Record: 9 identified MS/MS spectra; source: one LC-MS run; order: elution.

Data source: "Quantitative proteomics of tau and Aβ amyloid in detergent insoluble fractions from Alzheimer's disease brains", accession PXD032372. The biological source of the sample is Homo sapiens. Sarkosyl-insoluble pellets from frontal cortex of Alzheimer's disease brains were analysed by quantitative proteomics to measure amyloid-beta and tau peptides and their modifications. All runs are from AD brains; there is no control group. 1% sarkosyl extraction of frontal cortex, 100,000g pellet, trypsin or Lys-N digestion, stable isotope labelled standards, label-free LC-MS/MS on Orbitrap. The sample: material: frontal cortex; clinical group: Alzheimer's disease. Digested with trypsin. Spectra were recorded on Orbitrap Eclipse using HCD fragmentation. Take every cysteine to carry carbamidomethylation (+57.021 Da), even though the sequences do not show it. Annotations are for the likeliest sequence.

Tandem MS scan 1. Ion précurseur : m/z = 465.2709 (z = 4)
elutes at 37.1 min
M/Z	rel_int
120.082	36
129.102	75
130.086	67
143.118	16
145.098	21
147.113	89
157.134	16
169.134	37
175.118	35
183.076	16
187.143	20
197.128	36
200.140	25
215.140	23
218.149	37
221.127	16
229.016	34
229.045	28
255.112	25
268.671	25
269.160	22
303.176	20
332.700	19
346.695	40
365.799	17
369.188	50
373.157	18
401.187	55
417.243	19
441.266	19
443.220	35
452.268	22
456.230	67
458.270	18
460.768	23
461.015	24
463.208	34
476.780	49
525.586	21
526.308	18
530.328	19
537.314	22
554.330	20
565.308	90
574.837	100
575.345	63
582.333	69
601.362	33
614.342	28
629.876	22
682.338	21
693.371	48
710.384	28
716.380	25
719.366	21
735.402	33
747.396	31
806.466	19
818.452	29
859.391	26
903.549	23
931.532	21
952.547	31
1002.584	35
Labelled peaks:
- y11²⁺, 574.837
- b5-NH3, 565.308
- y1, 147.113
- y1-H2O, 129.102
- b5, 582.333
- y1-NH3, 130.086
- b3-NH3, 369.188
- y9²⁺, 476.780
- b6-NH3, 693.371
- b6-H2O²⁺, 346.695
- y2, 218.149
- y9, 952.547
- b6, 710.384
- y2-H2O, 200.140
- parent-NH3⁴⁺, 461.015
- parent-H2O⁴⁺, 460.768
- y12-H2O²⁺, 629.876
- y8²⁺, 441.266
- y15-NH3²⁺, 806.466
- y10²⁺, 526.308
Possible sequences:
- QTRPVQPVAPRPEALAK (highly likely, 90%)
Mass error: -2.1 ppm

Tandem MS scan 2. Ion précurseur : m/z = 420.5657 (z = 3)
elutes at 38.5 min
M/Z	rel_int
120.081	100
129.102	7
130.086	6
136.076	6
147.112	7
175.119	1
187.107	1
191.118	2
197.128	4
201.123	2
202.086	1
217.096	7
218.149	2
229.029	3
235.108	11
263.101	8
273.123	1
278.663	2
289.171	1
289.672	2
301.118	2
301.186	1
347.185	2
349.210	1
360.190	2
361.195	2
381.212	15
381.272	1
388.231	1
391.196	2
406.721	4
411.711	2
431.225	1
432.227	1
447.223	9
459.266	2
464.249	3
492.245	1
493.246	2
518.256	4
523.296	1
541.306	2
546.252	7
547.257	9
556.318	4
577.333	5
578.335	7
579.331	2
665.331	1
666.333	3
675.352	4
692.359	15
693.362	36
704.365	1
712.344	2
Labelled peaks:
- immonium Y, 136.076
- y5, 556.318
- y4, 459.266
- b5, 541.306
- y6²⁺, 360.190
- y5²⁺, 278.663
- b5-H2O, 523.296
- b6, 704.365
- y1, 175.119
- y3, 388.231
Possible sequences:
- RSPLSYPAVNR (highly likely, 90%)
Mass error: -2.3 ppm

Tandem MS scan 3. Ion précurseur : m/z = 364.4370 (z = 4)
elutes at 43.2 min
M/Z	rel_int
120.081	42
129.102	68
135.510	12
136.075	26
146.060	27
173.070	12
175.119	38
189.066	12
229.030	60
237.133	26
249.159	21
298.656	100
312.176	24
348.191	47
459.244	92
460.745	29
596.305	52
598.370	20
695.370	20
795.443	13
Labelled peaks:
- y4²⁺, 298.656
- y3, 459.244
- b2²⁺, 129.102
- y4, 596.305
- immonium F, 120.081
- y1, 175.119
Possible sequences:
- KKLVDDCHHFR (highly likely, 90%)
Mass error: -4.1 ppm

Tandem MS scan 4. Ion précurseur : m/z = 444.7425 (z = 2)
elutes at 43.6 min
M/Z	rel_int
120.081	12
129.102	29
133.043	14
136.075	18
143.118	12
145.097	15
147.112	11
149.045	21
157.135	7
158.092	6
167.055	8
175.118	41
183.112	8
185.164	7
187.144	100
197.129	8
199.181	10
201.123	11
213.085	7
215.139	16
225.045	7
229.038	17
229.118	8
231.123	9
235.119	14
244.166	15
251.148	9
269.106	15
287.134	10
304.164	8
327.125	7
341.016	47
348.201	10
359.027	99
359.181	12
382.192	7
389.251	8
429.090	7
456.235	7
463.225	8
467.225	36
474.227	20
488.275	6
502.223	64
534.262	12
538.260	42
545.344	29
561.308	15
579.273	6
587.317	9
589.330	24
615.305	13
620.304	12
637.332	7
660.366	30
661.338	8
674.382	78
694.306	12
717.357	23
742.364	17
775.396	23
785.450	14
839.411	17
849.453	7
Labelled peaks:
- y1, 175.118
- y6, 660.366
- y5, 589.330
- y7, 775.396
- a2, 201.123
- y2-NH3, 287.134
- y2, 304.164
- b2, 229.118
- y4, 488.275
- y1-NH3, 158.092
Possible sequences:
- LDATALER (highly likely, 90%)
Mass error: -0.9 ppm

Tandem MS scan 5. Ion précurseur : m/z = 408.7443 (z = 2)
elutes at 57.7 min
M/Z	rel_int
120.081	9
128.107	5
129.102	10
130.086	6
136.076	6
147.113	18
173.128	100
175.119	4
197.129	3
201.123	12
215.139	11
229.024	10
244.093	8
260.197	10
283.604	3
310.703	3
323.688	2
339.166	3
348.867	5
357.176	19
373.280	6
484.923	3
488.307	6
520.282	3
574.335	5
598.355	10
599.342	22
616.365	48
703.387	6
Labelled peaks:
- a2, 173.128
- y5, 616.365
- y5-NH3, 599.342
- int(IQD), 357.176
- y1, 147.113
- b2, 201.123
- y5-H2O, 598.355
- y1-H2O, 129.102
- y2, 260.197
- int(QD), 244.093
- y3, 373.280
- y1-NH3, 130.086
- y4, 488.307
Possible sequences:
- SIQDLIK (almost certain, 98%)
Mass error: -1.5 ppm

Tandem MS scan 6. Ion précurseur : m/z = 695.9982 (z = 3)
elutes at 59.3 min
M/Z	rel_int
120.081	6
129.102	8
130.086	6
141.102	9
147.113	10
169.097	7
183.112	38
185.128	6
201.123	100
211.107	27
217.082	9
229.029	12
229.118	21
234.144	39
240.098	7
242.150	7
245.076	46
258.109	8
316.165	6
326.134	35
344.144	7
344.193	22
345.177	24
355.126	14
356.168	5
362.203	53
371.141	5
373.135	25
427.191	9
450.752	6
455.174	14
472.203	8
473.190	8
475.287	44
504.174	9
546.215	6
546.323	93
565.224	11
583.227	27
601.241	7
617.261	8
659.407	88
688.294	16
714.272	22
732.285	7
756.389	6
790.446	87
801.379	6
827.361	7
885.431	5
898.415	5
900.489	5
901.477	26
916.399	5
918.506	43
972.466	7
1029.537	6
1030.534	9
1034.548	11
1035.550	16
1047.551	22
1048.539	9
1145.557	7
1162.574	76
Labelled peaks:
- y1, 147.113
- a2, 141.102
- y1-H2O, 129.102
- y8, 972.466
- a3, 242.150
- b2, 169.097
- y6, 756.389
- y1-NH3, 130.086
- y7, 885.431
Possible sequences:
- APTLAELDSSESEEETLHK (highly likely, 90%)
Mass error: -1.1 ppm

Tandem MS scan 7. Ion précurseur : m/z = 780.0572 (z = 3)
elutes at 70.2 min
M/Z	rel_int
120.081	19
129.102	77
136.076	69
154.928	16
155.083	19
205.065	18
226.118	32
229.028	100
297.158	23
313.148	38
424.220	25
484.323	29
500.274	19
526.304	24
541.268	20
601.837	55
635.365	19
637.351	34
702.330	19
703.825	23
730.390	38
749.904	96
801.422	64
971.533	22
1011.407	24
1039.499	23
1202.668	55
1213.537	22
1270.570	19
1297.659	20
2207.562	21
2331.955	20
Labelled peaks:
- y1-H2O, 129.102
- immonium Y, 136.076
- y9, 801.422
- y8, 730.390
- int(GPA), 226.118
- y6, 526.304
- b16-H2O²⁺, 703.825
- b13, 1213.537
- y11, 971.533
- y15, 1297.659
- b7, 635.365
- immonium F, 120.081
- b2, 155.083
- b14, 1270.570
Possible sequences:
- GPRPGGLDYGAGDGPGLAFGGPGPAK (highly likely, 90%)
Mass error: -0.2 ppm

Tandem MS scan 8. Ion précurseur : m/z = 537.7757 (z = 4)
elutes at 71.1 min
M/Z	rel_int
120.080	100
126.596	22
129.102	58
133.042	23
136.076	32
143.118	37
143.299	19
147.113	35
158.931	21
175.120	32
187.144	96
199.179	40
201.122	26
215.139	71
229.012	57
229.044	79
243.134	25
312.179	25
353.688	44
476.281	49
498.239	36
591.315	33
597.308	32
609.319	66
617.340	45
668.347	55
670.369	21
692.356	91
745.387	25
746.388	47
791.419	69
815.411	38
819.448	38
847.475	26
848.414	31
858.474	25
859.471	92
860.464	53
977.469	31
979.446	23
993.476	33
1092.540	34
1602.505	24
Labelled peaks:
- immonium F, 120.080
- a2, 215.139
- y6, 668.347
- y7, 815.411
- y4, 498.239
- b11, 1092.540
- b10, 993.476
- y5, 597.308
- y1, 175.120
- y2, 312.179
- b2, 243.134
Possible sequences:
- IEDSHSPGVAVIQFAVGEHR (highly likely, 90%)
Mass error: -1.1 ppm

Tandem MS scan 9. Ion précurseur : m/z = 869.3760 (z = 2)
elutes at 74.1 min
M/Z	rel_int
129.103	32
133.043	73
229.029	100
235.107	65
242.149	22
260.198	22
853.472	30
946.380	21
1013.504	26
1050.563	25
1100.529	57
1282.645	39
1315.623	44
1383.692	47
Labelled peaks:
- immonium C(cam), 133.043
- a2, 235.107
- y9, 1100.529
- y11, 1315.623
- y1-H2O, 129.103
- y7, 853.472
- y8, 1013.504
- y2, 260.198
Possible sequences:
- DFCSQSCLSTYELK (highly likely, 90%)
Mass error: -0.6 ppm